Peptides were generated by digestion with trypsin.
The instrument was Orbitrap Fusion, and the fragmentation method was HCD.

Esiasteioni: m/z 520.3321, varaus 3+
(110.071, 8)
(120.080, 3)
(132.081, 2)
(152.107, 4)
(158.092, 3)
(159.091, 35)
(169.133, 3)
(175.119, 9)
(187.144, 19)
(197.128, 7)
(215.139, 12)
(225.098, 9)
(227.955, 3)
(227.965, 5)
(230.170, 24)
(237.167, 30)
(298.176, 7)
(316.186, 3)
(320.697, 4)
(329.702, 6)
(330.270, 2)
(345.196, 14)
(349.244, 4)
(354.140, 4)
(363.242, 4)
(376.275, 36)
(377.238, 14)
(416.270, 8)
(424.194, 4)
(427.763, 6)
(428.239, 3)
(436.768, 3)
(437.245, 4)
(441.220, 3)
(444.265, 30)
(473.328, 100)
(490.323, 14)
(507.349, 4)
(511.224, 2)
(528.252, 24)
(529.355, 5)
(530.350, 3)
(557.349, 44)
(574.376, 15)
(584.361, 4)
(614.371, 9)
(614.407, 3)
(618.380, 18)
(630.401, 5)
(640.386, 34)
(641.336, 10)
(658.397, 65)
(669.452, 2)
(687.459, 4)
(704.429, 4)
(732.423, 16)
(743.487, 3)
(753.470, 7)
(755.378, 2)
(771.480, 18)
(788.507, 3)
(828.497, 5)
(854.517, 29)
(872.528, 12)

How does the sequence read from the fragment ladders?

The precursor ion (m/z 520.3321, charge 3+) has a neutral mass of 1557.974 Da.

y series, C-terminal residue first, counted from water plus a proton (19.018):
y1 376.275: +357.257 = K(+229.16)
y2 473.328: +97.053 = P
y3 574.376: +101.048 = T
y4 687.459: +113.083 = L/I
y5 788.507: +101.048 = T
Delta (MH+ - last y): 770.47 = a gap, left open

The b ladder begins at 1.007 (a proton) and is read from the N-terminus:
b1 345.196: +344.189 = D with the terminal +229.16
b2 444.265: +99.069 = V
b3 557.349: +113.084 = L/I
b4 658.397: +101.048 = T
b5 771.480: +113.083 = L/I
b6 872.528: +101.048 = T

Peptide matched to the spectrum: [TMT6plex]-DVLTITLTPK[TMT6plex], computed mass 1557.975 Da. The masses do not tell L from I, so that choice is not read from the ladders.

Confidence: 0.99
Fragment matches: 187.14 (internal-LT-CO), 197.13 (internal-LT-H2O), 215.14 (internal-LT), 230.17 (cleaved tag), 237.17 (y2²⁺), 298.18 (internal-TIT-H2O), 316.19 (internal-TIT), 345.20 (b1), 376.28 (y1), 416.27 (a2), 444.27 (b2), 473.33 (y2), 529.36 (a3), 557.35 (b3), 574.38 (y3), 630.40 (a4), 640.39 (b4-H2O), 658.40 (b4), 669.45 (y4-H2O), 687.46 (y4), 743.49 (a5), 753.47 (b5-H2O), 771.48 (b5), 788.51 (y5), 854.52 (b6-H2O), 872.53 (b6)